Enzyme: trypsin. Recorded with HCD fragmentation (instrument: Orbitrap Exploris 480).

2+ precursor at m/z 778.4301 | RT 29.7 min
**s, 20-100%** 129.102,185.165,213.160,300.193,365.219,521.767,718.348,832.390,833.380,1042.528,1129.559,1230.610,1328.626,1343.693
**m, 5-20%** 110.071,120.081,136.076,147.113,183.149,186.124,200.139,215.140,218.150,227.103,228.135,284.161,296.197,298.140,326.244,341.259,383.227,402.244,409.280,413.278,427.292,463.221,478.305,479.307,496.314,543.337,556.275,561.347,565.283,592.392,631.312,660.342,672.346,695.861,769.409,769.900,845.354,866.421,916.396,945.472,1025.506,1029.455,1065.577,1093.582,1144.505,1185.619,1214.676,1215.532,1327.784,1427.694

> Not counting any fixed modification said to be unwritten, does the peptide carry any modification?
No, nothing to report.

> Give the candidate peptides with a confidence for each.
LVLTSPLNSGGDINR
Reliability: 0.99
Not ruled out: none

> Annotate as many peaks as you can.
185.165 a2, 200.139 int(LN-CO), 213.160 b2, 215.140 int(LT), 228.135 int(LN), 326.244 b3, 402.244 y3, 409.280 b4-H2O, 427.292 b4, 496.314 b5-H2O, 521.767 y10++, 565.283 y11++, 631.312 y6, 672.346 y13++, 718.348 y7, 832.390 y8, 945.472 y9, 1025.506 y10-NH3, 1042.528 y10, 1129.559 y11, 1230.610 y12, 1343.693 y13

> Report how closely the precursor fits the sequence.
The calculated m/z is 778.4256, so the error is +5.8 ppm.

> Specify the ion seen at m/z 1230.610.
The identity of the m/z 1230.610 peak is y12: the last 12 residues (TSPLNSGGDINR), charge 1+.

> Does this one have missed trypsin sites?
None.

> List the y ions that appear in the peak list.
y3, y6, y7, y8, y9, y10, y11, y12 and y13.